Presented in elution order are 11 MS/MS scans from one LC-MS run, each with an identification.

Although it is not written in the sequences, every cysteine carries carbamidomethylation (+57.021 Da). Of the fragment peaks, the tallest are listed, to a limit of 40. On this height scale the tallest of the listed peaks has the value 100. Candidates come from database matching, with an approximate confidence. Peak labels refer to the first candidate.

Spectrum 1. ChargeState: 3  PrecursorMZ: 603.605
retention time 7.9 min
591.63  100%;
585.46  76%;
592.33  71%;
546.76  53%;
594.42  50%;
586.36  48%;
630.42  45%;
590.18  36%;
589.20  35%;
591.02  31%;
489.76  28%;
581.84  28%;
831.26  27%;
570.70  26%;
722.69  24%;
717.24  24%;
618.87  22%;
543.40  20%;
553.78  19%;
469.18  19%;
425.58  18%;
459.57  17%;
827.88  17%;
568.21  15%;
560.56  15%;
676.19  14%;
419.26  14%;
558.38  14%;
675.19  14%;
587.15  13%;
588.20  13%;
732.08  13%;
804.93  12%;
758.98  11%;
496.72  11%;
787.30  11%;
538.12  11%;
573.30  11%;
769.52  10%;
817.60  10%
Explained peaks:
* 573.30 = y5
* 630.42 = y6 +G
* 717.24 = y7 +S
* 831.26 = y8 +N
* 553.78 = y10^2+ +M[+15.9949]Q
* 489.76 = b8^2+
* 546.76 = b9^2+ +N
* 590.18 = b10^2+ +S
* 618.87 = b11^2+ +G
Sequence: KAEMQDM[+15.9949]QNSGNGQVR, fairly confident
Share of listed intensity explained: 25%
Backbone bonds with an ion: 5 of 15

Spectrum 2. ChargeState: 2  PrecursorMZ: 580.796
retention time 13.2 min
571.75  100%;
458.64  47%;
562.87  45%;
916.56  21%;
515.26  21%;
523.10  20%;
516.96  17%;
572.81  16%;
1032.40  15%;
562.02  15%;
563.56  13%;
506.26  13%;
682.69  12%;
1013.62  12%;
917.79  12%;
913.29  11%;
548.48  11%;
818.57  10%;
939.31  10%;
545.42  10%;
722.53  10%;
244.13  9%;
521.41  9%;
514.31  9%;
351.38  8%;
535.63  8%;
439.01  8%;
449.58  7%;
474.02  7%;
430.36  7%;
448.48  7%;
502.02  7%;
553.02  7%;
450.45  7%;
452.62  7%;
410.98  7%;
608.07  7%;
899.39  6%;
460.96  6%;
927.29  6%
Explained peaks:
* 351.38 = y3 +FGK
* 722.53 = y6 +NEK
* 430.36 = y7^2+ +H
* 916.56 = y8 +G
* 458.64 = y8^2+
* 515.26 = y9^2+ +L
* 571.75 = precursor-H2O^2+
Sequence: MLGHNEKFGK, confident
Share of listed intensity explained: 37%
Backbone bonds with an ion: 5 of 9

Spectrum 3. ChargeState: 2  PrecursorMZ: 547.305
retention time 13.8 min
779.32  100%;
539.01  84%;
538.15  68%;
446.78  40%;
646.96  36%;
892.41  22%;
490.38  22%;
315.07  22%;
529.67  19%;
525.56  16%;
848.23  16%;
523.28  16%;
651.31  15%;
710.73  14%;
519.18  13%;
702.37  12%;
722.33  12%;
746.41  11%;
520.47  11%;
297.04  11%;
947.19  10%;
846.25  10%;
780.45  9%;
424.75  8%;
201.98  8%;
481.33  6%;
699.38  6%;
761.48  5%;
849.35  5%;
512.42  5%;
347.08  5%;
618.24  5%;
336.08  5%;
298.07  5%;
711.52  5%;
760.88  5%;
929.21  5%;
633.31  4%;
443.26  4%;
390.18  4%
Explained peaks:
* 523.28 = y4
* 651.31 = y5 +K
* 722.33 = y6 +A
* 779.32 = y7 +G
* 390.18 = y7^2+
* 892.41 = y8 +L
* 446.78 = y8^2+
* 490.38 = y9^2+ +S
* 201.98 = b2 +NS
* 315.07 = b3 +L
* 443.26 = b5 +GA
* 699.38 = b7 +KQ
* 846.25 = b8 +F
* 633.31 = y5-H2O
* 761.48 = y7-H2O
* 481.33 = y9-H2O^2+
* 297.04 = b3-H2O
* 538.15 = precursor-H2O^2+
* 539.01 = precursor-NH3^2+
* 780.45 = y7 isotope
Sequence: NSLGAKQFTK, confident
Share of listed intensity explained: 69%
Backbone bonds with an ion: 8 of 9

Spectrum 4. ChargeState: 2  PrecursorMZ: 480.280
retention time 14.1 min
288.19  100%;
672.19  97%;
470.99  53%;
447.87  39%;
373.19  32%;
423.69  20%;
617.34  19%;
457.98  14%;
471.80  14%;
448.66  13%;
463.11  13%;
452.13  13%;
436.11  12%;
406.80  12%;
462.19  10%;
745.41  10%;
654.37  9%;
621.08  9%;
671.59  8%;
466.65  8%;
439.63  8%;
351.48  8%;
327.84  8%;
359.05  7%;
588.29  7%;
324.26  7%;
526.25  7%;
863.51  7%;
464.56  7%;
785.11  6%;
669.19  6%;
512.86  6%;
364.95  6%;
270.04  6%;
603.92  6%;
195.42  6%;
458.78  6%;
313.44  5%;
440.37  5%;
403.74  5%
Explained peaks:
* 288.19 = y2 +LR
* 617.34 = y5 +DVD
* 745.41 = y6 +K
* 373.19 = y6^2+
* 423.69 = y7^2+ +T
* 672.19 = b6
* 440.37 = b4-H2O
* 654.37 = b6-H2O
* 470.99 = precursor-H2O^2+
Sequence: LTKDVDLR, confident
Share of listed intensity explained: 55%
Backbone bonds with an ion: 4 of 7

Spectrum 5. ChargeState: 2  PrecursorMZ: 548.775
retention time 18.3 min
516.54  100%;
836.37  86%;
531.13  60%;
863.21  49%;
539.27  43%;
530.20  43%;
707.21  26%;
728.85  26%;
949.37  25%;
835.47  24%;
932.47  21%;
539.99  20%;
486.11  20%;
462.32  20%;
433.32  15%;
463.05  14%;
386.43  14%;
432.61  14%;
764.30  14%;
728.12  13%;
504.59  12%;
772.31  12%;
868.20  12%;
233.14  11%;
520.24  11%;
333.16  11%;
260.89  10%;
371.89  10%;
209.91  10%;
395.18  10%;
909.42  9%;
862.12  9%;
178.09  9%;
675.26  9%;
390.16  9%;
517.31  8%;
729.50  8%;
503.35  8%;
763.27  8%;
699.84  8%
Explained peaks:
* 333.16 = y3 +VSK
* 707.21 = y6 +M[+15.9949]LN
* 836.37 = y7 +E
* 949.37 = y8 +I
* 260.89 = b2 +M[+15.9949]I
* 390.16 = b3 +E
* 764.30 = b6 +M[+15.9949]LN
* 863.21 = b7 +V
* 233.14 = a2
* 539.27 = precursor-H2O^2+
Sequence: M[+15.9949]IEM[+15.9949]LNVSK, confident
Share of listed intensity explained: 34%
Backbone bonds with an ion: 5 of 8

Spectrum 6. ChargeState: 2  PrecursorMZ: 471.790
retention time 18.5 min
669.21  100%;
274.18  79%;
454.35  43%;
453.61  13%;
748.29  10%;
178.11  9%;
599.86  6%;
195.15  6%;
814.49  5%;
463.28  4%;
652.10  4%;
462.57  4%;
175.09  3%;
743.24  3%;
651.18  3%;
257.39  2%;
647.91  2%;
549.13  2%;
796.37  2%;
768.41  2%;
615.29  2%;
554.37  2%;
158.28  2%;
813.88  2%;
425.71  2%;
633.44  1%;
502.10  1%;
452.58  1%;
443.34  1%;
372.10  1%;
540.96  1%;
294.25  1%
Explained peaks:
* 175.09 = y1 +R
* 274.18 = y2 +V
* 814.49 = y7
* 554.37 = b5
* 669.21 = b6 +D
* 768.41 = b7 +V
Sequence: KAQLIDVR, confident
Share of listed intensity explained: 60%
Backbone bonds with an ion: 4 of 7

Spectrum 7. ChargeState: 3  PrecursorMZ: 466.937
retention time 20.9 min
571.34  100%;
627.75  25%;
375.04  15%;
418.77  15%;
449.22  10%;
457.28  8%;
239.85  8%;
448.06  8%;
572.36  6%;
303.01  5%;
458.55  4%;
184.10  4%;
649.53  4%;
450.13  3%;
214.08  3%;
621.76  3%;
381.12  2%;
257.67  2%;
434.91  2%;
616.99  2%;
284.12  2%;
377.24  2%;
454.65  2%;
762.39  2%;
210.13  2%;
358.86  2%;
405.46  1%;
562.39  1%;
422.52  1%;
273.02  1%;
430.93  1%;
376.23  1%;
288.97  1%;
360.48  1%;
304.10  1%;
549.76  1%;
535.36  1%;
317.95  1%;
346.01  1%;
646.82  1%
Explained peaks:
* 239.85 = y7^3+
* 571.34 = y12^2+
* 627.75 = y13^2+ +L
* 448.06 = y14^3+ +S
Sequence: GSLPAGTVVGDGKIK, fairly confident
Share of listed intensity explained: 54%
Backbone bonds with an ion: 4 of 14

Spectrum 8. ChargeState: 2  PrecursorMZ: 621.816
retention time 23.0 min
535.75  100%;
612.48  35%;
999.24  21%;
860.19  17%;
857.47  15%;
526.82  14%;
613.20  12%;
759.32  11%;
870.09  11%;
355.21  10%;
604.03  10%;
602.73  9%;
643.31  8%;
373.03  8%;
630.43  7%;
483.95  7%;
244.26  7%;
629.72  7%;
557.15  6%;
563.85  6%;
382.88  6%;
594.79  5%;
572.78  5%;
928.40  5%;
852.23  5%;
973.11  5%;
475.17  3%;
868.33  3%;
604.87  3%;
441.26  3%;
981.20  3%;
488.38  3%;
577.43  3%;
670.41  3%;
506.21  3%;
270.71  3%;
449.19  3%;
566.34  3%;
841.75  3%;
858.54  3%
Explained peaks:
* 373.03 = y3 +EPK
* 759.32 = y7
* 860.19 = y8 +T
* 535.75 = y10^2+ +PL
* 382.88 = b4
* 483.95 = b5 +T
* 870.09 = b9
* 999.24 = b10 +E
* 526.82 = y10-H2O^2+
* 852.23 = b9-H2O
* 981.20 = b10-H2O
* 355.21 = a4 or y3-H2O
* 612.48 = precursor-H2O^2+
Sequence: GDPLTEGSIEPK, confident
Share of listed intensity explained: 63%
Backbone bonds with an ion: 5 of 11

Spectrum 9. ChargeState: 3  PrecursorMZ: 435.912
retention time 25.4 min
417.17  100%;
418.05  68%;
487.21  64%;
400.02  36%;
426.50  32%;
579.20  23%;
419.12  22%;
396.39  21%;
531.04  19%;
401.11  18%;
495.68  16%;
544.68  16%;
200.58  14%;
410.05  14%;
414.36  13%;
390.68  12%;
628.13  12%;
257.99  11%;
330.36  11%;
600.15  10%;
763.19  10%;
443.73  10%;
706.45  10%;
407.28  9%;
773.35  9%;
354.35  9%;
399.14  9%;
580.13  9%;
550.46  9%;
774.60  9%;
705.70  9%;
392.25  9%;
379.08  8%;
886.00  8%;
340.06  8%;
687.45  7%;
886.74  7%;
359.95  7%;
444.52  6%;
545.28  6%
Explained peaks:
* 487.21 = y4
* 600.15 = y5 +L
* 763.19 = y6 +Y
* 706.45 = b6
Sequence: FGKPIYLPNEK, confident
Share of listed intensity explained: 13%
Backbone bonds with an ion: 3 of 10

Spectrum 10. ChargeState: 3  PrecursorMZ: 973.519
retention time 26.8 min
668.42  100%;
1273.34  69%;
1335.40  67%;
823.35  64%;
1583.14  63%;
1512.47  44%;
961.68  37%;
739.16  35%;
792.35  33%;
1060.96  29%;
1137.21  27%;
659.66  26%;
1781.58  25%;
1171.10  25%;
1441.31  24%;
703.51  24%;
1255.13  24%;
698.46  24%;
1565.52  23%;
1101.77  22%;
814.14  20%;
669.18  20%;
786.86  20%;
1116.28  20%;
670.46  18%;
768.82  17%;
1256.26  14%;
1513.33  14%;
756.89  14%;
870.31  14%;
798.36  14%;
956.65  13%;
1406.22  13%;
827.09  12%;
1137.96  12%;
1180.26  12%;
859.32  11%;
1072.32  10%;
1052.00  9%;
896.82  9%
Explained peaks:
* 870.31 = y8
* 1137.21 = y11 +PAV
* 1335.40 = y13 +PT
* 668.42 = y13^2+
* 703.51 = y14^2+ +A
* 739.16 = y15^2+ +A
* 823.35 = y17^2+ +PA
* 1060.96 = y22^2+
* 798.36 = b7
* 1273.34 = b12
* 1441.31 = b14 +PA
* 1512.47 = b15 +A
* 756.89 = b15^2+
* 792.35 = b16^2+ +A
* 1781.58 = b18 +PT
* 1052.00 = y22-H2O^2+
* 1565.52 = b16-H2O
* 1101.77 = b23-H2O^2+
* 1513.33 = b15 isotope
Sequence: LVQSNQQSSDSVPAAAPTPAVTAPVQNIK, fairly confident
Share of listed intensity explained: 61%
Backbone bonds with an ion: 7 of 28

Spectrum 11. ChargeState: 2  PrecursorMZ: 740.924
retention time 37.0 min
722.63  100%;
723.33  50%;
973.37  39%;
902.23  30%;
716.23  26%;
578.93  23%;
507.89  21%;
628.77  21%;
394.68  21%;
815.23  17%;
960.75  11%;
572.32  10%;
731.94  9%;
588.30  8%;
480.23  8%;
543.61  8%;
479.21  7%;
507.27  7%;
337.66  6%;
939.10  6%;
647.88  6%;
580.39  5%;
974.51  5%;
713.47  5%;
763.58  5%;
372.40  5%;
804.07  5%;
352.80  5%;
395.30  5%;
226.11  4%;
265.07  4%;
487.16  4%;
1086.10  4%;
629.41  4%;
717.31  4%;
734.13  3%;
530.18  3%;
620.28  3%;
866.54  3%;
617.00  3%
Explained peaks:
* 487.16 = y4
* 588.30 = y5 +T
* 716.23 = y7 +GA
* 815.23 = y8 +V
* 902.23 = y9 +S
* 973.37 = y10 +A
* 543.61 = y11^2+ +L
* 572.32 = y12^2+ +G
* 628.77 = y13^2+ +I
* 507.89 = b5
* 578.93 = b6 +A
* 480.23 = a5
* 731.94 = precursor-H2O^2+
* 717.31 = y7 isotope
* 974.51 = y10 isotope
Sequence: [-17.0265]-QLIGLASVGATDKPK, confident
Share of listed intensity explained: 45%
Backbone bonds with an ion: 9 of 14

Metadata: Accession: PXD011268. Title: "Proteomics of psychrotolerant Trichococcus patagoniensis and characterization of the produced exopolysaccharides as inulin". Taxon: Trichococcus patagoniensis. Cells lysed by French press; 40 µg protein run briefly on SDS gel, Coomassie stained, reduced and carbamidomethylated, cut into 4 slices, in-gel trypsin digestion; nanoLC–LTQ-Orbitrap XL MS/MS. For digestion, trypsin was used. Peptide fragmentation: CID. Fragment masses are of low resolution, good to about 0.5 m/z.